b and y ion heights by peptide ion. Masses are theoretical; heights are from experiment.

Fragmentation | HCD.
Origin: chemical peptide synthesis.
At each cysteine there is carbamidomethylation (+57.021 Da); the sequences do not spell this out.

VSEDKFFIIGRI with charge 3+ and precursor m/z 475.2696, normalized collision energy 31
#1 [187.108, 180] b2
#2 [229.658, 40] y4(2+)
#3 [286.200, 10] y5(2+)
#4 [288.203, 20] y2
#5 [345.224, 689] y3
#6 [431.177, 20] b4
#7 [458.309, 999] y4
#8 [497.316, 130] y8(2+)
#9 [554.829, 150] y9(2+)
#10 [559.272, 30] b5
#11 [571.393, 460] y5
#12 [619.351, 120] y10(2+)
#13 [662.867, 919] y11(2+)
#14 [706.341, 90] b6
#15 [718.461, 569] y6
#16 [853.409, 140] b7
#17 [865.529, 430] y7
#18 [966.493, 30] b8
#19 [993.624, 30] y8
#20 [1108.651, 40] y9

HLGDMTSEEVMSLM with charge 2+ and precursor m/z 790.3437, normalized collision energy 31
#1 [150.058, 230] y1
#2 [251.150, 70] b2
#3 [263.142, 360] y2
#4 [350.174, 100] y3
#5 [423.199, 40] b4
#6 [436.184, 70] b8(2+)
#7 [481.215, 60] y4
#8 [500.706, 400] b9(2+)
#9 [550.240, 290] b10(2+)
#10 [554.239, 70] b5
#11 [615.760, 40] b11(2+)
#12 [655.287, 140] b6
#13 [659.276, 70] b12(2+)
#14 [742.319, 100] b7
#15 [871.361, 260] b8
#16 [1000.404, 999] b9
#17 [1099.472, 769] b10
#18 [1230.513, 240] b11
#19 [1317.545, 240] b12

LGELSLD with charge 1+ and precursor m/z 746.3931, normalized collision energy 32
#1 [134.045, 20] y1
#2 [171.113, 160] b2
#3 [247.129, 110] y2
#4 [300.155, 999] b3
#5 [334.161, 90] y3
#6 [413.239, 300] b4
#7 [447.245, 70] y4
#8 [500.271, 310] b5
#9 [576.288, 20] y5
#10 [613.356, 130] b6

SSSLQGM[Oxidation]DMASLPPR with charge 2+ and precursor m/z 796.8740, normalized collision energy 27
#1 [175.119, 60] y1
#2 [262.103, 50] b3
#3 [272.172, 20] y2
#4 [369.224, 999] y3
#5 [375.187, 30] b4
#6 [386.213, 20] y7(2+)
#7 [482.309, 60] y4
#8 [503.246, 60] b5
#9 [569.341, 130] y5
#10 [609.784, 60] y11(2+)
#11 [640.378, 40] y6
#12 [666.326, 30] y12(2+)
#13 [753.358, 70] y14(2+)
#14 [886.445, 60] y8
#15 [953.370, 20] b9
#16 [1024.407, 20] b10
#17 [1033.480, 50] y9
#18 [1090.502, 350] y10
#19 [1218.561, 120] y11
#20 [1224.524, 30] b12

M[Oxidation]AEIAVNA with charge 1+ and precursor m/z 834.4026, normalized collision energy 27
#1 [204.098, 70] y2
#2 [219.080, 450] b2
#3 [303.166, 50] y3
#4 [348.122, 729] b3
#5 [374.203, 30] y4
#6 [461.206, 559] b4
#7 [487.287, 80] y5
#8 [532.244, 999] b5
#9 [616.330, 20] y6
#10 [631.312, 579] b6

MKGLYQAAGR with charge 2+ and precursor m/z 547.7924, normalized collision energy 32
#1 [175.119, 70] y1
#2 [232.140, 30] y2
#3 [260.143, 130] b2
#4 [303.178, 30] y3
#5 [317.164, 50] b3
#6 [374.215, 80] y4
#7 [430.248, 30] b4
#8 [482.272, 340] y9(2+)
#9 [502.273, 170] y5
#10 [593.312, 20] b5
#11 [665.337, 350] y6
#12 [778.421, 100] y7
#13 [835.442, 999] y8
#14 [963.537, 70] y9

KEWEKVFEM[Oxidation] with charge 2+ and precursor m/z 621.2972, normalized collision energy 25
#1 [166.053, 579] y1
#2 [258.145, 160] b2
#3 [295.096, 270] y2
#4 [442.164, 330] y3
#5 [444.224, 140] b3
#6 [538.774, 220] b8(2+)
#7 [541.233, 150] y4
#8 [573.267, 170] b4
#9 [669.328, 250] y5
#10 [701.362, 170] b5
#11 [798.370, 240] y6
#12 [800.430, 340] b6
#13 [947.499, 300] b7
#14 [984.450, 999] y7
#15 [1076.541, 410] b8
#16 [1113.492, 729] y8

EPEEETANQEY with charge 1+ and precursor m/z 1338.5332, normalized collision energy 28
#1 [182.081, 125] y1
#2 [227.103, 208] b2
#3 [311.124, 42] y2
#4 [356.145, 541] b3
#5 [439.182, 500] y3
#6 [485.188, 999] b4
#7 [553.225, 354] y4
#8 [614.230, 500] b5
#9 [624.262, 166] y5
#10 [715.278, 728] b6
#11 [725.310, 375] y6
#12 [786.315, 937] b7
#13 [854.353, 208] y7
#14 [900.358, 728] b8
#15 [983.395, 125] y8
#16 [1028.417, 728] b9
#17 [1112.438, 83] y9
#18 [1157.459, 666] b10
#19 [1209.491, 83] y10

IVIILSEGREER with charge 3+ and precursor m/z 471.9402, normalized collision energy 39
#1 [175.119, 719] y1
#2 [213.160, 999] b2
#3 [304.162, 290] y2
#4 [323.667, 280] y5(2+)
#5 [326.244, 110] b3
#6 [388.188, 30] y6(2+)
#7 [431.704, 190] y7(2+)
#8 [433.204, 90] y3
#9 [488.246, 529] y8(2+)
#10 [544.788, 729] y9(2+)
#11 [601.330, 899] y10(2+)
#12 [646.327, 30] y5
#13 [650.865, 230] y11(2+)
#14 [775.369, 20] y6
#15 [862.401, 120] y7
#16 [975.485, 110] y8
#17 [1088.569, 20] y9

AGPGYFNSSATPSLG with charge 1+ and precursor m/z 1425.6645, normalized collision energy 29
#1 [283.140, 53] b4
#2 [373.208, 542] y4
#3 [446.203, 308] b5
#4 [474.256, 170] y5
#5 [593.272, 468] b6
#6 [707.315, 170] b7
#7 [794.347, 276] b8
#8 [833.400, 64] y9
#9 [881.379, 287] b9
#10 [952.416, 393] b10
#11 [1053.464, 999] b11
#12 [1150.516, 64] b12
#13 [1237.548, 64] b13
#14 [1297.606, 319] y13
#15 [1350.632, 149] b14